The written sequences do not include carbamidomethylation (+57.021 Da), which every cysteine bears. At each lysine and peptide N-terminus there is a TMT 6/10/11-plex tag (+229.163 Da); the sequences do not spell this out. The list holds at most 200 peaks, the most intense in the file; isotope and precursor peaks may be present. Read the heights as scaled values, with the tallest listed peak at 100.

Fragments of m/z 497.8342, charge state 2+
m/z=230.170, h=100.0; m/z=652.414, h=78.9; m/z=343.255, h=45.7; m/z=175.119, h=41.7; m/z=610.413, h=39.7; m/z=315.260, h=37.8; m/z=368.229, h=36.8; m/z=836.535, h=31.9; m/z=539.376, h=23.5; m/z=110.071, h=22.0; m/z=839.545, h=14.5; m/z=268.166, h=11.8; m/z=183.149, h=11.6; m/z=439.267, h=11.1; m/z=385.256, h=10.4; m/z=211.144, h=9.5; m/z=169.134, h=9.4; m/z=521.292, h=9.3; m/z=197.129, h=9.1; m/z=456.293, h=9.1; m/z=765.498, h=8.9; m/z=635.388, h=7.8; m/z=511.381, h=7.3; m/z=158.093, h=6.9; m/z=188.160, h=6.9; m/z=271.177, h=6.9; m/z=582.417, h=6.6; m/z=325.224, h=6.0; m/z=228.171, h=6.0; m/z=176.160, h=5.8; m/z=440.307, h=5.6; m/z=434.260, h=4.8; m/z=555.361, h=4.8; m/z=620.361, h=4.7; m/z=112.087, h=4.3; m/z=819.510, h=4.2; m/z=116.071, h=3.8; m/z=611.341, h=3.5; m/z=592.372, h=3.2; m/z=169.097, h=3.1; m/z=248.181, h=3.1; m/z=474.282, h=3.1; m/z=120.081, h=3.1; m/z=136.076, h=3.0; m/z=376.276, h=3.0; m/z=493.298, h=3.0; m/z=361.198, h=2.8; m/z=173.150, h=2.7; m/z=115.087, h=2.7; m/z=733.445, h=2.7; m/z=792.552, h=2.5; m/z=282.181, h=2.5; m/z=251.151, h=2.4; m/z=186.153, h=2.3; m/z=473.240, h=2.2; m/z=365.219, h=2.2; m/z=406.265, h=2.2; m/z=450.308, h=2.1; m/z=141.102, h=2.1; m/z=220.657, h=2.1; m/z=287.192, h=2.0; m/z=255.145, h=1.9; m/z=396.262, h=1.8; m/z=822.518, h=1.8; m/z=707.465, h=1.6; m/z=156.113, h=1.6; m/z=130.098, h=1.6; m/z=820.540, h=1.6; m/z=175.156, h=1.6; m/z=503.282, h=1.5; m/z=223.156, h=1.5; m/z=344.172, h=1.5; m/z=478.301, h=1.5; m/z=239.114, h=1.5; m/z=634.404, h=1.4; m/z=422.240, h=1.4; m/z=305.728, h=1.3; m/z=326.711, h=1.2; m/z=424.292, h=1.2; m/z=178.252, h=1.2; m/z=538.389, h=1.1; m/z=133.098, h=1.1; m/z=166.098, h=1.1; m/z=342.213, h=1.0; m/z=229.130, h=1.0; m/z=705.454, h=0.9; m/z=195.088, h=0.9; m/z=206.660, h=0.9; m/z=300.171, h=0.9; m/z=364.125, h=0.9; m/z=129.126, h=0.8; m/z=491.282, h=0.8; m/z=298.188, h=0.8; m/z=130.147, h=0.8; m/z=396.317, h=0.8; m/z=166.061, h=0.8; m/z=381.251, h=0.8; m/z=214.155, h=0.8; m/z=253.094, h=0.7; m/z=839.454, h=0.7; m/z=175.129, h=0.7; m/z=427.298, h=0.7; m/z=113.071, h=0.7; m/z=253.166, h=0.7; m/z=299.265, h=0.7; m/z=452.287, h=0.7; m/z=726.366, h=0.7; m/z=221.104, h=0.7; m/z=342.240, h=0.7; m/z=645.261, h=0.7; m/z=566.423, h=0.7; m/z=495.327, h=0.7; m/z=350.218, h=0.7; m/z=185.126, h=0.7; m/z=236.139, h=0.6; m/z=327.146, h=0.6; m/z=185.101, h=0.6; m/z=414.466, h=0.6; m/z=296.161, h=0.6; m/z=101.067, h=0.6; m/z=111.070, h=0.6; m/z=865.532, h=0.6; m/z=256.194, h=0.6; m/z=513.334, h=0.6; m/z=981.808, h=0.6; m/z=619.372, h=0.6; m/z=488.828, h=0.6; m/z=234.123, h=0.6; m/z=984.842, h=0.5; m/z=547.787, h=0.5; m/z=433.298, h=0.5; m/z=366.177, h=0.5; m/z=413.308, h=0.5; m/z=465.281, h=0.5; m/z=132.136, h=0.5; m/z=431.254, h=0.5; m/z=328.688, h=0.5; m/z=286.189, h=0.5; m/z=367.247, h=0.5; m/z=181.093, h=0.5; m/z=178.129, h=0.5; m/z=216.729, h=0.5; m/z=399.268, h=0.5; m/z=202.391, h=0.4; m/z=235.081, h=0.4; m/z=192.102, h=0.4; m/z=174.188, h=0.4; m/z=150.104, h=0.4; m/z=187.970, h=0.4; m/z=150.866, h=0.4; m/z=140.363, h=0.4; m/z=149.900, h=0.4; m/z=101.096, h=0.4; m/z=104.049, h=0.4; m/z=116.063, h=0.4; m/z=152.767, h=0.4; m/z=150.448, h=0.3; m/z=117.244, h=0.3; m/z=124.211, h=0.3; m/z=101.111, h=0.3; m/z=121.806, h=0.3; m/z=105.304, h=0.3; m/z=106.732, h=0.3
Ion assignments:
175.119: y1 +R
385.256: y3 +PL
456.293: y4 +A
555.361: y5 +V
652.414: y6 +P
326.711: y6^2
343.255: b1 +L
440.307: b2 +P
539.376: b3 +V
610.413: b4 +A
707.465: b5 +P
158.093: y1-NH3
271.177: y2-NH3
367.247: y3-H2O
368.229: y3-NH3
439.267: y4-NH3
635.388: y6-NH3
315.260: a1
511.381: a3
582.417: a4
488.828: precursor-H2O^2
141.102: int(AP-CO)
169.097: int(AP)
169.134: int(PV-CO)
183.149: int(PL-CO)
197.129: int(PV)
211.144: int(PL)
268.166: int(PVA)
282.181: int(APL)
365.219: int(PVAP)
381.251: int(VAPL)
478.301: int(PVAPL)
112.087: immonium R-NH3
230.170: cleaved tag
129.126: tag reporter
130.147: tag reporter
Interpretation: LPVAPLR [confident]
Molecular formula: C44[13C]4H84N11[15N]O10 | Calculated monoisotopic mass: 993.6538 Da | Bonds covered: 6 of 6 | Observed mass: 993.654 Da | Order not shown by the fragments: none

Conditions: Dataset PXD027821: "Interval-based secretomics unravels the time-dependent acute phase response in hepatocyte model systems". The specimen is from Homo sapiens. The sample: material: secretome (cell culture supernatant). The proteins underwent trypsin digestion. Instrument for these spectra: Q Exactive.